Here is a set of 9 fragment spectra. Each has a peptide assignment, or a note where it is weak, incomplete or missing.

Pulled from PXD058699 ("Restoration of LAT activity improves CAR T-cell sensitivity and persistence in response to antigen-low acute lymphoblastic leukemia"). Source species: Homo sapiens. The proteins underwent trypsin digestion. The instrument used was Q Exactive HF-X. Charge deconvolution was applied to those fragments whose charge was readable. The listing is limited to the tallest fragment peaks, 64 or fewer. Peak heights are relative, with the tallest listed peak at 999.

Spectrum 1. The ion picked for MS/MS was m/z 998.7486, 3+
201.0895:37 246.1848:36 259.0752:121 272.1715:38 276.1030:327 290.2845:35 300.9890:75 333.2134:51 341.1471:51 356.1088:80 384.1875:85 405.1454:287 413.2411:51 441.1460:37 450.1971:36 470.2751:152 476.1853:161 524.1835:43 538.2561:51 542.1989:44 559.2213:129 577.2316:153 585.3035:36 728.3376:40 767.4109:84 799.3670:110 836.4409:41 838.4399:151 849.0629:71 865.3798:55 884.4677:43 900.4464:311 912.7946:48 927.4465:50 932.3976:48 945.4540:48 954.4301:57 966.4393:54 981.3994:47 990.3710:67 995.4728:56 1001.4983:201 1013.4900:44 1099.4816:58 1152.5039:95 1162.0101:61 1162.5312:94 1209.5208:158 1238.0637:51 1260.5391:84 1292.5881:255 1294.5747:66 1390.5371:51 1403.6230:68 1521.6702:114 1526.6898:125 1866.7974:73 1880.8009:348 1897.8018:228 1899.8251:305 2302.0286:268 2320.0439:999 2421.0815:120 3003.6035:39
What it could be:
1) M[+15.9949]QEATPSAQATNETQMC[+57.0215]YAS[+79.9663]LDHSVK - almost certain
Chemical formula: C118H189N34O49PS3
Monoisotopic mass: 2993.2242 Da
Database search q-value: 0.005
Protein's organism: Homo sapiens
Order not fixed by the main ion series: M1-Q2, P6-Q15, M16-C17, Y18-A19, S20-L21, V25-K26
Explained peaks: 201.0895 = internal EA; 246.1848 = y2; 259.0752 = b2-NH3; 276.1030 = b2; 333.2134 = y3; 341.1471 = b3-CH4SO; 384.1875 = internal PSAQ; 405.1454 = b3; 470.2751 = y4; 476.1853 = b4; 559.2213 = b5-H2O; 577.2316 = b5; 585.3035 = y5; 767.4109 = y7-H3PO4; 838.4399 = y8-H3PO4; 865.3798 = y7; 1001.4983 = y9-H3PO4; 1099.4816 = y9; 1209.5208 = y21++; 1292.5881 = y11-H3PO4; 1390.5371 = y11; 1521.6702 = y13-H3PO4; 2320.0439 = y21-H3PO4; 2421.0815 = y22-H3PO4

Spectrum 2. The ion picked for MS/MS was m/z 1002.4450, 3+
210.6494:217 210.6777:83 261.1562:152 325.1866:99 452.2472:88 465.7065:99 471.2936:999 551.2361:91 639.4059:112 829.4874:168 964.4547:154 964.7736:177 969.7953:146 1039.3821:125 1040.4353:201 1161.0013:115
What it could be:
1) KPVNYSQFDHSDS[+79.9663]DDDFVSATVPLNK - less likely
2) KPVNYSQFDHS[+79.9663]DSDDDFVSATVPLNK - less likely
3) KPVNYS[+79.9663]QFDHSDSDDDFVSATVPLNK - less likely
4) KPVNY[+79.9663]SQFDHSDSDDDFVSATVPLNK - less likely
Explained peaks, taking the likeliest candidate: 261.1562 = y2; 325.1866 = internal PLN; 471.2936 = y4; 829.4874 = y8; 969.7953 = prec-H3PO4+++; 1039.3821 = b17++

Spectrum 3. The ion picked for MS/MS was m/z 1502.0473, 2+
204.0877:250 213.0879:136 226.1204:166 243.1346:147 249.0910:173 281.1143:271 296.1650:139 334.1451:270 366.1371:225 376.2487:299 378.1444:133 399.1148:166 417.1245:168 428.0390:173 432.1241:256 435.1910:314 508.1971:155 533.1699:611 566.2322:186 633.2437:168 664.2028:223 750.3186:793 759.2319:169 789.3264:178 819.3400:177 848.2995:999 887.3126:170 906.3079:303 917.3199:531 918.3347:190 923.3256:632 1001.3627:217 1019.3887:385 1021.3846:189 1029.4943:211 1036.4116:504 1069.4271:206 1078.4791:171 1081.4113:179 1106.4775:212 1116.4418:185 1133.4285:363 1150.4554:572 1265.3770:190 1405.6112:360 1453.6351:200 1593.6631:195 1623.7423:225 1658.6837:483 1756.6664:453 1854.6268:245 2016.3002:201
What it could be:
1) DDGEMGGNFLNPFQSESYS[+79.9663]PSMTM[+15.9949]S[+79.9663]V - more likely than not
Explained peaks: 249.0910 = internal TM[+15.9949]; 334.1451 = y3-H3PO4; 399.1148 = b4-H2O; 417.1245 = b4; 432.1241 = y3; 435.1910 = y4-H3PO4; 533.1699 = y4; 566.2322 = y5-H3PO4; 750.3186 = y7-H3PO4; 759.2319 = b8-NH3; 848.2995 = y7; 906.3079 = b9-NH3; 917.3199 = y8-H3PO4; 923.3256 = b9; 1019.3887 = b10-NH3; 1036.4116 = b10; 1133.4285 = b11-NH3; 1150.4554 = b11

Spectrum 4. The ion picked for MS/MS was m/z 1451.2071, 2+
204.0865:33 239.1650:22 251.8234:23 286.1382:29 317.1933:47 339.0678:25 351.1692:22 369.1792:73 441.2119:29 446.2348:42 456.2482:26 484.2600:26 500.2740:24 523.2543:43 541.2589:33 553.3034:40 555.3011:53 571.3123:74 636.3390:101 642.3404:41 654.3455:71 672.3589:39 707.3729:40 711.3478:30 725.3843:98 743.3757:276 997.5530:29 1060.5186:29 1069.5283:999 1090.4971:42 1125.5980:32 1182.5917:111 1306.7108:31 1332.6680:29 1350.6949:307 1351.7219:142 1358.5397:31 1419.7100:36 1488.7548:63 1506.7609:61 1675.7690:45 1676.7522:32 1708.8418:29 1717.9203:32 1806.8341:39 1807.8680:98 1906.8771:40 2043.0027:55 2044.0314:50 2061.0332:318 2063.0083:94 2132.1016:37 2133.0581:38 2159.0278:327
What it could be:
1) TAPTSTIAPGVVMASS[+79.9663]PALPTQPAEEAAR - highly likely
2) TAPTSTIAPGVVMAS[+79.9663]SPALPTQPAEEAAR - less likely
Chemical formula: C121H202N33O45PS
Monoisotopic mass: 2900.3991 Da
Protein's organism: Homo sapiens
Order not fixed by the main ion series: T1-I7, A8-V12, A14-S16, P17-A18, P20-Q22, P23-E25, A27-R29
Explained peaks, taking the likeliest candidate: 286.1382 = internal PTS; 317.1933 = y3; 446.2348 = y4; 484.2600 = internal PGVVM; 500.2740 = internal PTSTI; 541.2589 = b6-H2O; 571.3123 = internal PTSTIA; 654.3455 = b7-H2O; 672.3589 = b7; 725.3843 = b8-H2O; 743.3757 = y7; 1069.5283 = y10; 1182.5917 = y11; 1332.6680 = y13-H2O; 1350.6949 = y13; 1419.7100 = y14-H3PO4; 1506.7609 = y15-H3PO4; 1675.7690 = y16; 1708.8418 = y17-H3PO4; 1806.8341 = y17; 1807.8680 = y18-H3PO4; 2061.0332 = b22-H3PO4; 2132.1016 = y22-H3PO4; 2159.0278 = b22

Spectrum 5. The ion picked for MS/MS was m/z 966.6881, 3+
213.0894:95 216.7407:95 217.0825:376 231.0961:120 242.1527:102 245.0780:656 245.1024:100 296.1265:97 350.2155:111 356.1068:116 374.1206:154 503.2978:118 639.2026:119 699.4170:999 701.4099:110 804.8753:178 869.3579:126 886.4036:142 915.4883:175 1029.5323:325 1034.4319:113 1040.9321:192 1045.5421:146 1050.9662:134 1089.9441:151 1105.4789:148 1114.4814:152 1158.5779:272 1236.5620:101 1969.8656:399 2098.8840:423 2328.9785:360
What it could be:
1) DEETEES[+79.9663]EYDS[+79.9663]EHENSEPVTNIR - more likely than not
2) DEET[+79.9663]EESEYDS[+79.9663]EHENSEPVTNIR - less likely
Protein's organism: Homo sapiens
Explained peaks, taking the likeliest candidate: 213.0894 = internal ET-H2O; 217.0825 = a2; 231.0961 = internal ET; 245.0780 = b2; 350.2155 = y6++; 356.1068 = b3-H2O; 374.1206 = b3; 503.2978 = y4; 699.4170 = y6; 804.8753 = y14-H3PO4++; 886.4036 = y15-H3PO4++; 915.4883 = y8; 1029.5323 = y9; 1034.4319 = y17-H3PO4++; 1158.5779 = y10

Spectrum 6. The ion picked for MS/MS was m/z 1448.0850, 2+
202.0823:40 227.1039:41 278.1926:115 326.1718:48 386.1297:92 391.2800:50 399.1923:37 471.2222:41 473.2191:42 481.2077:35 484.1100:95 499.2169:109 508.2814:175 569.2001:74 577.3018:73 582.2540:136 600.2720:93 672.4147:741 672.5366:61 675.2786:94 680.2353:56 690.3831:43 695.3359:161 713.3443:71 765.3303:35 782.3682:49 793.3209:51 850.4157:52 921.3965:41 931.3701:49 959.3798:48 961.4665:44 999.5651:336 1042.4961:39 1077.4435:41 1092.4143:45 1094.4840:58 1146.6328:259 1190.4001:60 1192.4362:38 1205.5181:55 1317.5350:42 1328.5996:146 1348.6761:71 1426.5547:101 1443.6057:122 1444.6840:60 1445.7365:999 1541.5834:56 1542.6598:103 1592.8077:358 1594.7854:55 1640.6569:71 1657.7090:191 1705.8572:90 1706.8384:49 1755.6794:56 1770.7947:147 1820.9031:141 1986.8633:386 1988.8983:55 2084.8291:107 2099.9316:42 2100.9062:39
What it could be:
1) SNS[+79.9663]DITISELDVDSFDEC[+57.0215]IS[+79.9663]PTYK - more likely than not
2) S[+79.9663]NSDITISELDVDSFDEC[+57.0215]IS[+79.9663]PTYK - less likely
Protein's organism: Homo sapiens
Explained peaks, taking the likeliest candidate: 202.0823 = b2; 386.1297 = b4-H3PO4; 484.1100 = b4; 499.2169 = b5-H3PO4; 508.2814 = y4; 577.3018 = y5-H3PO4; 600.2720 = b6-H3PO4; 675.2786 = y5; 680.2353 = b6-H2O; 690.3831 = y6-H3PO4; 713.3443 = b7-H3PO4; 793.3209 = b7-H2O; 850.4157 = y7-H3PO4; 931.3701 = y7-NH3; 1042.4961 = b10-H3PO4; 1077.4435 = y8; 1094.4840 = y9-H3PO4; 1192.4362 = y9; 1328.5996 = y11-H3PO4; 1426.5547 = y11; 1443.6057 = y12-H3PO4; 1541.5834 = y12; 1542.6598 = y13-H3PO4; 1640.6569 = y13; 1657.7090 = y14-H3PO4; 1755.6794 = y14; 1770.7947 = y15-H3PO4; 1986.8633 = y17-H3PO4; 2084.8291 = y17; 2099.9316 = y18-H3PO4

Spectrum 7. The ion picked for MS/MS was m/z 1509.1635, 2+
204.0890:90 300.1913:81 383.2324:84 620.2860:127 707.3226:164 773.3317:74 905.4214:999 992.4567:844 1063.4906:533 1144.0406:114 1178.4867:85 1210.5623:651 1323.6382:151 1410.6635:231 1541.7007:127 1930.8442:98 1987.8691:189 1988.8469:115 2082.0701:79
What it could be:
1) SVITYS[+79.9663]PTTGTC[+57.0215]QMSLFASPTSSEEQK - more likely than not
2) SVIT[+79.9663]YSPTTGTC[+57.0215]QMSLFASPTSSEEQK - less likely
Explained peaks, taking the likeliest candidate: 300.1913 = b3; 383.2324 = b4-H2O; 620.2860 = y5; 707.3226 = y6; 905.4214 = y8; 992.4567 = y9; 1063.4906 = y10; 1210.5623 = y11; 1323.6382 = y12; 1410.6635 = y13; 1541.7007 = y14; 1930.8442 = y17; 1987.8691 = y18

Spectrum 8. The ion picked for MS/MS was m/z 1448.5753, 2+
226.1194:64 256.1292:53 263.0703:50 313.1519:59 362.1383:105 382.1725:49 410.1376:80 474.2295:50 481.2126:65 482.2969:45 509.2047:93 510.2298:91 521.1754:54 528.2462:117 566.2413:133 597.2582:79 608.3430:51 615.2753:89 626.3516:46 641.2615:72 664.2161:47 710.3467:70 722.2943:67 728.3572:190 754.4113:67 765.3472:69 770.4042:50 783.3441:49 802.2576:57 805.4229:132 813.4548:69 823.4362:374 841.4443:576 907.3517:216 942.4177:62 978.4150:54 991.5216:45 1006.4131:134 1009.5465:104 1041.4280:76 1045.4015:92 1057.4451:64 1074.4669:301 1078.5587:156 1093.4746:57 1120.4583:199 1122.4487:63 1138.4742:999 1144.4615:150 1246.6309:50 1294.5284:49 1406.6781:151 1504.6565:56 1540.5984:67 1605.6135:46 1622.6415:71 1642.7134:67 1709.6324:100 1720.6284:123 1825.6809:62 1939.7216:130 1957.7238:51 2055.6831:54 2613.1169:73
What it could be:
1) LLSPAGSSGAPAS[+79.9663]PAC[+57.0215]SS[+79.9663]PPSSEFM[+15.9949]DVN - more likely than not
2) LLSPAGSSGAPAS[+79.9663]PAC[+57.0215]S[+79.9663]SPPSSEFM[+15.9949]DVN - less likely
Protein's organism: Homo sapiens
Explained peaks, taking the likeliest candidate: 226.1194 = internal PAG; 256.1292 = internal SPA; 263.0703 = internal M[+15.9949]D; 313.1519 = internal SPAG; 362.1383 = internal M[+15.9949]DV; 410.1376 = internal FM[+15.9949]D; 482.2969 = b5; 509.2047 = internal FM[+15.9949]DV; 608.3430 = b7-H2O; 626.3516 = b7; 641.2615 = y5; 664.2161 = internal PAS[+79.9663]PAC[+57.0215]; 770.4042 = b9; 823.4362 = b10-H2O; 841.4443 = b10; 991.5216 = b12-H2O; 1041.4280 = y9; 1078.5587 = b13-H3PO4; 1120.4583 = y10-H2O; 1138.4742 = y10; 1246.6309 = b15-H3PO4; 1294.5284 = y12-H3PO4; 1406.6781 = b16-H3PO4; 1504.6565 = b16; 1622.6415 = y15-H3PO4; 1720.6284 = y15; 1957.7238 = y18-H3PO4

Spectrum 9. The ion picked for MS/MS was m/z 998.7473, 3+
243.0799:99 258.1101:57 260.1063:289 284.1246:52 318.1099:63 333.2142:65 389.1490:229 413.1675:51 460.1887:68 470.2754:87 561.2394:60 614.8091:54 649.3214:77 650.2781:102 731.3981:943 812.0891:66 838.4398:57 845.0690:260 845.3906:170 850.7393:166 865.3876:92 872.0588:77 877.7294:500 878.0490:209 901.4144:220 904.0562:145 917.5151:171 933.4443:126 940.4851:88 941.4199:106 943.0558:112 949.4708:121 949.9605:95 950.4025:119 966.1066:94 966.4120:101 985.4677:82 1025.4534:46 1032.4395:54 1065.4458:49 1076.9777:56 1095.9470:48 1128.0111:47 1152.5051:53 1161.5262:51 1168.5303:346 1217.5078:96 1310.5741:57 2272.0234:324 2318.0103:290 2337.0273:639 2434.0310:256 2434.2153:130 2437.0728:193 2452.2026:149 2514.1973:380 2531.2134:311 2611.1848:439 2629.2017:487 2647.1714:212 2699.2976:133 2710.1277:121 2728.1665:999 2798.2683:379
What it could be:
1) MQEATPSAQATNETQM[+15.9949]C[+57.0215]YAS[+79.9663]LDHSVK - highly likely
Chemical formula: C118H189N34O49PS3
Monoisotopic mass: 2993.2242 Da
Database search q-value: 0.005
Protein's organism: Homo sapiens
Order not fixed by the main ion series: M1-Q2, P6-A19, S20-D22, S24-K26
Explained peaks: 243.0799 = b2-NH3; 260.1063 = b2; 333.2142 = y3; 389.1490 = b3; 460.1887 = b4; 470.2754 = y4; 561.2394 = b5; 838.4398 = y8-H3PO4; 865.3876 = y7; 941.4199 = y16-H3PO4++; 966.1066 = prec-H3PO4+++; 1161.5262 = y10-H3PO4; 1168.5303 = y21-H3PO4++; 1217.5078 = y21++; 2434.0310 = y21; 2437.0728 = y22-H3PO4